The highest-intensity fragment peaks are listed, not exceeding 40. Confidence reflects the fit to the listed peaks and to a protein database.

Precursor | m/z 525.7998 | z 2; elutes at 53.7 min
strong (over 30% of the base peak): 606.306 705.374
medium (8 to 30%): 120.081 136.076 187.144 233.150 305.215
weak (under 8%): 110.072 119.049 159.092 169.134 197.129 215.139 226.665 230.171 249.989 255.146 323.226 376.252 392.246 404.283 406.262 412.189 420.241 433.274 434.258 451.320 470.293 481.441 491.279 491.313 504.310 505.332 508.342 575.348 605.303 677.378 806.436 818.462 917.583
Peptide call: (tmtpro)-EGDVLTL
How sure: 80%
Competing matches: (tmtpro)-EGDVITI [15%]
Leucine and isoleucine cannot be told apart here.
Measured neutral mass: 1049.585 Da
Fragment assignments for the first candidate: 233.15 (y_2), 434.26 (b_1), 491.28 (b_2), 606.31 (b_3), 705.37 (b_4), 818.46 (b_5), 215.14 (y_2-H2O), 406.26 (a_1), 677.38 (a_4), 305.22 (intact tag)

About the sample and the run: The sample material stems from Homo sapiens. Recorded for this sample: strain: LNCaP; material: nuclear lysate. Digestion was done with trypsin. The instrument in this experiment was Orbitrap Exploris 480; ions were fragmented by HCD.